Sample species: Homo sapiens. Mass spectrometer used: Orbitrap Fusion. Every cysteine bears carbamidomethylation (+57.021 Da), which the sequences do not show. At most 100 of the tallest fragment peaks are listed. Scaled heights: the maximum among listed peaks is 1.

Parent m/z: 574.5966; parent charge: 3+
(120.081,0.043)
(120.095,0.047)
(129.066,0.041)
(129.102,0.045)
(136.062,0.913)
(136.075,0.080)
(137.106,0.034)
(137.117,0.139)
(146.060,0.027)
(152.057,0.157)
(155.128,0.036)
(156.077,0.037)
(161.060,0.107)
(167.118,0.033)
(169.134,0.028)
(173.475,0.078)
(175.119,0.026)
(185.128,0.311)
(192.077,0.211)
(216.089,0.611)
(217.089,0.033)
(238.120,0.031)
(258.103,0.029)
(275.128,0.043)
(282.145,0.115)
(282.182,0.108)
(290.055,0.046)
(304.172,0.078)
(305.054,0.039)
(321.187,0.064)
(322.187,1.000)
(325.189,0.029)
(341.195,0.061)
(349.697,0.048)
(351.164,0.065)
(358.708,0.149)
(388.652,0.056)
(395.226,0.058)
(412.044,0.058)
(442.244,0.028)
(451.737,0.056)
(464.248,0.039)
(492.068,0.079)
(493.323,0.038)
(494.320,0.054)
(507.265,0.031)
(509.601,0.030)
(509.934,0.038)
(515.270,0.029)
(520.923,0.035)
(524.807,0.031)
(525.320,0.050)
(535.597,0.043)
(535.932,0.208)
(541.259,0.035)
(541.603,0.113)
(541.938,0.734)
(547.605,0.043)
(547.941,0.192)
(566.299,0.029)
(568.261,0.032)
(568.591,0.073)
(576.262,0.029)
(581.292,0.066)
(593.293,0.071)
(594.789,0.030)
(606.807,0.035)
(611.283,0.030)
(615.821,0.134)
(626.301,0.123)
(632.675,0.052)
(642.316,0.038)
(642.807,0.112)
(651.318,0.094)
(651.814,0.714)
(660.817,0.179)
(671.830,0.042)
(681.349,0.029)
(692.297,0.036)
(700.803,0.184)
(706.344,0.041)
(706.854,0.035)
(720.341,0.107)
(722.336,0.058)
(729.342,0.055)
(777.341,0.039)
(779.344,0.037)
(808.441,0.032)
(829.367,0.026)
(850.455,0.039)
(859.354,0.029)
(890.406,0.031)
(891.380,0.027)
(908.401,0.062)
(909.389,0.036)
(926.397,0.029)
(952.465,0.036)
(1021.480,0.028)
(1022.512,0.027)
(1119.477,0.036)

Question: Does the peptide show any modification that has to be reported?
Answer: Yes, as follows: a heavy SILAC label on R1, phosphorylation on S3, a heavy SILAC label on R10 and a heavy SILAC label on R13.

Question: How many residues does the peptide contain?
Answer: Residue count: 13.

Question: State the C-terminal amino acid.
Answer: That is arginine (R).

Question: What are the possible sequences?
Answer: R[+10.0083]DS[+79.9663]LEEGELR[+10.0083]DHR[+10.0083] (high)

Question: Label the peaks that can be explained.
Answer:
185.128,y1
322.187,y2
358.708,y5(2+)
451.737,y7(2+)
282.145,b2
700.803,b11(2+)
167.118,y1-18
304.172,y2-18
671.830,y11-98(2+)
351.164,b3-98
464.248,b4-98
593.293,b5-98
722.336,b6-98
908.401,b8-98
1021.480,b9-98
651.814,b11-98(2+)
720.341,b12-98(2+)
541.938,precursor-98(3+)
568.591,precursor-18(3+)
395.226,internal-LR[+10.0083]D
909.389,b8-98 M+1

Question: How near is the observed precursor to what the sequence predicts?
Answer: +0.4 ppm, based on a calculated m/z of 574.5964.